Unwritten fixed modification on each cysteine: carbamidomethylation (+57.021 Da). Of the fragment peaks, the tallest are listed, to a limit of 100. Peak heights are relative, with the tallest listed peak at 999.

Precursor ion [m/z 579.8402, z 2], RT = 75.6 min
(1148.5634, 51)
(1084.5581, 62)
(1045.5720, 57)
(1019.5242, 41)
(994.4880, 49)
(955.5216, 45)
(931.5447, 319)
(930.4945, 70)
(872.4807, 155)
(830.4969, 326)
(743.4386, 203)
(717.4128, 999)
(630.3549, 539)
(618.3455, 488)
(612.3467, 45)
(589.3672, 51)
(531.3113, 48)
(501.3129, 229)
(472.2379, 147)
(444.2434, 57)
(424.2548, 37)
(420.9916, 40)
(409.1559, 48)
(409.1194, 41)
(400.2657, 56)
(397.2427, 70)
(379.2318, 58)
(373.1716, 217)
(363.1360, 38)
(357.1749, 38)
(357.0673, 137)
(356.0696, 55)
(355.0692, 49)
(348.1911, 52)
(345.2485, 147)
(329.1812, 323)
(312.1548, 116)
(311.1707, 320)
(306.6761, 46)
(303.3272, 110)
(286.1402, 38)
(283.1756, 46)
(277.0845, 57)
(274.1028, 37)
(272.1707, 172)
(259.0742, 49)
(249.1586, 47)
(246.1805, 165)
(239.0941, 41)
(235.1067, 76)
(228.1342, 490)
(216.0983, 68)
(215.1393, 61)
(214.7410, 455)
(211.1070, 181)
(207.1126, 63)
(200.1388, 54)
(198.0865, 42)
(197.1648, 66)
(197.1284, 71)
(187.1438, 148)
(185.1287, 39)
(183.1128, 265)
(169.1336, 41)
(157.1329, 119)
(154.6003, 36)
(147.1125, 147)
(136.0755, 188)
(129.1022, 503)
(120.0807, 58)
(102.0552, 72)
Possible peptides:
1) LNTIVSGEVVK (prob. 99%)
Modified residues: none
Formula: C51H91N13O17
Matched intensity: 55%
Bonds covered: 8 of 10
From protein: Transcription termination/antitermination protein NusA (nusA, B9L7T5)
Measured neutral mass: 1157.666 Da
Peak identities: y7 717.41 | y1-H2O 129.10 | b2 228.13 | y6 618.35 | y8 830.50 | b3 329.18 | b3-H2O 311.17 | y9 931.54 | internal VSGE 373.17 | b2-NH3 211.11 | y2 246.18 | internal TI-CO 187.14 | y3 345.25 | y1 147.11 | b3-NH3 312.15 | imm. E 102.06 | internal TI-H2O 197.13 | internal NT 216.10 | internal TI 215.14 | a2 200.14 | y5 531.31 | internal NT-H2O 198.09 | internal GEV 286.14 | internal SGE 274.10 | b4-H2O 424.25

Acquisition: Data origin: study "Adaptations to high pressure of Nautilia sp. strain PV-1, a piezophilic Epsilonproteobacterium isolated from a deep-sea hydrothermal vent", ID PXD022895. Sample source (organism): Nautilia sp. PV-1. Sample conditions: strain: PV-1; material: cells; genome: NZ_CP026530. The protein sample was treated with trypsin for digestion. MS instrument: Q Exactive HF.